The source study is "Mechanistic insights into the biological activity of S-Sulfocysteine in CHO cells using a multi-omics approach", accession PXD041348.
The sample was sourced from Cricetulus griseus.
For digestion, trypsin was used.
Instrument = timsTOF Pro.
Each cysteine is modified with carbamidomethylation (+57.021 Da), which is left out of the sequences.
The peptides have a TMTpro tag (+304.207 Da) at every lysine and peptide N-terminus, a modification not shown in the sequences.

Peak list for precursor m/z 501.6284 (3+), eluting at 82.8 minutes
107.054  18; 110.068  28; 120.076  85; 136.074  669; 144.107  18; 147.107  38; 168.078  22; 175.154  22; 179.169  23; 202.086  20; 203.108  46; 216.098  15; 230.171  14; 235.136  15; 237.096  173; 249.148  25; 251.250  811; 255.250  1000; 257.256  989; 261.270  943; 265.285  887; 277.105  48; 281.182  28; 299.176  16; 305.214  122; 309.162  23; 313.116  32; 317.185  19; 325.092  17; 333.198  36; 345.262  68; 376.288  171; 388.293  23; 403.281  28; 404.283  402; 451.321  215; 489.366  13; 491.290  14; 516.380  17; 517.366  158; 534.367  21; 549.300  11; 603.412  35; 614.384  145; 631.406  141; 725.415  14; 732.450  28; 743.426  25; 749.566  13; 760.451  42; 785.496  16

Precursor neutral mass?
1501.863 Da, i.e. (m/z − 1.00728) × 3.

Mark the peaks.
| m/z | ion |
|---|---|
| 451.321 | y1 +K |
| 614.384 | y2 +Y |
| 743.426 | y3 +E |
| 404.283 | b1 +V |
| 517.366 | b2 +I |
| 631.406 | b3 +N |
| 760.451 | b4 +E |
| 725.415 | y3-18 |
| 376.288 | a1 |
| 489.366 | a2 |
| 603.412 | a3 |
| 136.074 | immonium Y |
| 305.214 | whole tag |

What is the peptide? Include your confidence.
VINEEYK
Match probability: 99%
Could also be: nothing close

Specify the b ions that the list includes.
b1, b2, b3 and b4.

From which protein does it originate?
Histone-binding protein RBBP7-like protein (H671_xg20098, A0A061I0X8), residues 47 to 53; it is shared, with other genes numbering 8.

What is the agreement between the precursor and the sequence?
Calculation gives m/z 501.6285, hence an error of -0.2 ppm.